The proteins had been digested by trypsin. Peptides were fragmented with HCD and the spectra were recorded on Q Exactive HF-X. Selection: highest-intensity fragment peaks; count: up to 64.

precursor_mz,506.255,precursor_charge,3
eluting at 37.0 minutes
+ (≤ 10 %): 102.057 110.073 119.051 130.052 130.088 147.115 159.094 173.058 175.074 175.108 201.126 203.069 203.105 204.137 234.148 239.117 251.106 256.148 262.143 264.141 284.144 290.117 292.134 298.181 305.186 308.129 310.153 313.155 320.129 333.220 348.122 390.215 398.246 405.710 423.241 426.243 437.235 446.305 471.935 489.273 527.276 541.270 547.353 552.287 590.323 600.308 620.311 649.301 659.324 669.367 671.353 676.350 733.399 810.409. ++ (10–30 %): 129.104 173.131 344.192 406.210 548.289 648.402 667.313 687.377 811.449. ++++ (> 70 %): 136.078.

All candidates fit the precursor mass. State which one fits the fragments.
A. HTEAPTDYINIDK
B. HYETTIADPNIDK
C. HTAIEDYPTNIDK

C, that is, HTAIEDYPTNIDK. Per candidate, the matched b and y ions number 4 for A, 3 for B and 11 for C.

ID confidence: 99%
Fragment matches:
102.057	E immonium
110.073	H immonium
129.104	y_1-H2O
130.088	y_1-NH3
136.078	Y immonium
147.115	y_1
239.117	b_2
262.143	y_2
310.153	b_3
313.155	internal-PTN
344.192	y_6^2
423.241	b_4
426.243	internal-PTNI
489.273	y_4
541.270	internal-PTNID
552.287	b_5
590.323	y_5
649.301	b_6-H2O
667.313	b_6
669.367	y_6-H2O
687.377	y_6